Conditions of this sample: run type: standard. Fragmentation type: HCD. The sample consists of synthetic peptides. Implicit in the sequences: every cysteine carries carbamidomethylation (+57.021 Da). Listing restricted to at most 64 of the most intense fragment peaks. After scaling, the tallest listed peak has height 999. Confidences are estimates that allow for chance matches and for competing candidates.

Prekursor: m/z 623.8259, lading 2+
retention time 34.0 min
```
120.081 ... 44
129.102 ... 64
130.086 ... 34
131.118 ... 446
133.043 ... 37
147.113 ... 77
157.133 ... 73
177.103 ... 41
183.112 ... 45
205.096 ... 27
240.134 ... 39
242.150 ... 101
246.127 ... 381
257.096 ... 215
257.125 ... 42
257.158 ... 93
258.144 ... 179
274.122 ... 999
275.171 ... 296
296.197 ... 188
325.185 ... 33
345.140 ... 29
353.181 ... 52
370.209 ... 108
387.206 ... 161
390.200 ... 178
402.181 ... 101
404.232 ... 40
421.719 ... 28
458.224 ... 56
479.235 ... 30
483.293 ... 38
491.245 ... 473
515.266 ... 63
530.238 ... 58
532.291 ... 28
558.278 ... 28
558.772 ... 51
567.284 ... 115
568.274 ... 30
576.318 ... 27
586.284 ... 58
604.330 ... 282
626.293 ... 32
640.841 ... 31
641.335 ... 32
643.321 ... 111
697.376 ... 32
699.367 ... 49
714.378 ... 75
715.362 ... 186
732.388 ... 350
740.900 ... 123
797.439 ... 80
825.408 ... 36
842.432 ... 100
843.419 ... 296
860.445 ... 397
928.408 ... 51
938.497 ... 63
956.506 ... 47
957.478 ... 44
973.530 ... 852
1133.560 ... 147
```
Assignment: LCLQQITDQK - 99%
PTMs: only the fixed ones
Monoisotopic mass: 1245.6387 Da
Error: -1.2 ppm
Explained intensity: 77%
Backbone bonds with an ion: 9 of 9
Order taken from the database: none
Peak assignments: y1-H2O (129.10) | y1-NH3 (130.09) | imm. C(cam) (133.04) | y1 (147.11) | internal LQ (242.15) | a2 (246.13) | internal QQ (257.13) | y2-H2O (257.16) | y2-NH3 (258.14) | b2 (274.12) | y2 (275.17) | internal TDQ (345.14) | internal LQQ (370.21) | b3 (387.21) | y3 (390.20) | internal CLQ (402.18) | y7-H2O²⁺ (421.72) | internal QITD (458.22) | internal LQQI (483.29) | y4 (491.25) | b4 (515.27) | internal CLQQ (530.24) | y9-H2O²⁺ (558.28) | y9-NH3²⁺ (558.77) | y9²⁺ (567.28) | y5 (604.33) | b5-NH3 (626.29) | b5 (643.32) | y6-H2O (714.38) | y6-NH3 (715.36) | y6 (732.39) | y7-H2O (842.43) | y7-NH3 (843.42) | y7 (860.45) | y8-NH3 (956.51) | y8 (973.53) | y9 (1133.56)